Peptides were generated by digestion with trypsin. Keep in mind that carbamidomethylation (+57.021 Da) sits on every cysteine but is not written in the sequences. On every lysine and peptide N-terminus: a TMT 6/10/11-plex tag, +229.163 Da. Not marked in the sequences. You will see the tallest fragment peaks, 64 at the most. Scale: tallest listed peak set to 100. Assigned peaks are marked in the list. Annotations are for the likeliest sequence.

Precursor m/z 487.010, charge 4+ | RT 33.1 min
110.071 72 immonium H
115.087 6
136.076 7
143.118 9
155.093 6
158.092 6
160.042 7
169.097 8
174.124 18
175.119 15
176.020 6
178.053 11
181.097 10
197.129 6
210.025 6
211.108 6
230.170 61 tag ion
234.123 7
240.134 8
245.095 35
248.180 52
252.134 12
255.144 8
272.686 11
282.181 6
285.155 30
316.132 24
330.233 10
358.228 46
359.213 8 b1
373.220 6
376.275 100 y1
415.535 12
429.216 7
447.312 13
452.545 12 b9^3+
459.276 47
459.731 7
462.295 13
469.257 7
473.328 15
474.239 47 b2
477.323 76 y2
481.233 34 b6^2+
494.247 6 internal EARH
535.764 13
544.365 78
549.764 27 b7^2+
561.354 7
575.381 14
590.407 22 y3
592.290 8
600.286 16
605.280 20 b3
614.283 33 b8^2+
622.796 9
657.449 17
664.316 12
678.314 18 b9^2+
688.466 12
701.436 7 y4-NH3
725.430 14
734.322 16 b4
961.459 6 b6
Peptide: EDMEARHEQLTK
ID confidence: 0.99
Lower-ranked matches: none found
Theoretical neutral mass: 1944.0141 Da; Share of listed intensity explained: 45%; Bonds covered: 10 of 11; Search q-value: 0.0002; Measured neutral mass: 1944.011 Da; Residues whose order the peaks leave open: A5-R6